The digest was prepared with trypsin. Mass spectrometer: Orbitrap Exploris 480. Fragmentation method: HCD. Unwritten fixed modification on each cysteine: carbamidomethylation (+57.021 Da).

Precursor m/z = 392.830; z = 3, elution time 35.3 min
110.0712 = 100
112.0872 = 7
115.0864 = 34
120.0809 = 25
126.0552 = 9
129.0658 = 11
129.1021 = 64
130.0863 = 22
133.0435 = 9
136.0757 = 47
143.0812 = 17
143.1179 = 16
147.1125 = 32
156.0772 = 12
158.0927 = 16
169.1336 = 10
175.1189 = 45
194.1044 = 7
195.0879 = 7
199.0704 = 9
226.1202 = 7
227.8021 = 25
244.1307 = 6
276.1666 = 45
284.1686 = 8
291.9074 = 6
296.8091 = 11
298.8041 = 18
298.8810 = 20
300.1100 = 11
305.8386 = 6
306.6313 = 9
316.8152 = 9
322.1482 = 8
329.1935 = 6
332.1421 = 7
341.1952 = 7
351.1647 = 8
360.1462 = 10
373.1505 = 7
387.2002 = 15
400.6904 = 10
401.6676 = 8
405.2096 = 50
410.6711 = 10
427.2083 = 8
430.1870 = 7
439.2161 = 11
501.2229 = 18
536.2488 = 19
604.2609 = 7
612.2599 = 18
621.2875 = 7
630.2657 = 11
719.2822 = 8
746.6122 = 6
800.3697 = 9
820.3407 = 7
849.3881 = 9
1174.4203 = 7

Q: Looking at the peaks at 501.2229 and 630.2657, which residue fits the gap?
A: Gap of 129.0428 observed, consistent with residue mass 129.0426 for glutamate (E).

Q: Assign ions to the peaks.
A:
147.1125,y1
284.1686,y2
341.1952,y3
501.2229,y4
630.2657,y5
800.3697,y7
400.6904,y7^2+
129.1021,y1-H2O
130.0863,y1-NH3
612.2599,y5-H2O
306.6313,y5-H2O^2+
110.0712,immonium H
133.0435,immonium C(cam)

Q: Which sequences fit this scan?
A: NDM(+15.99)GLECGHK 99%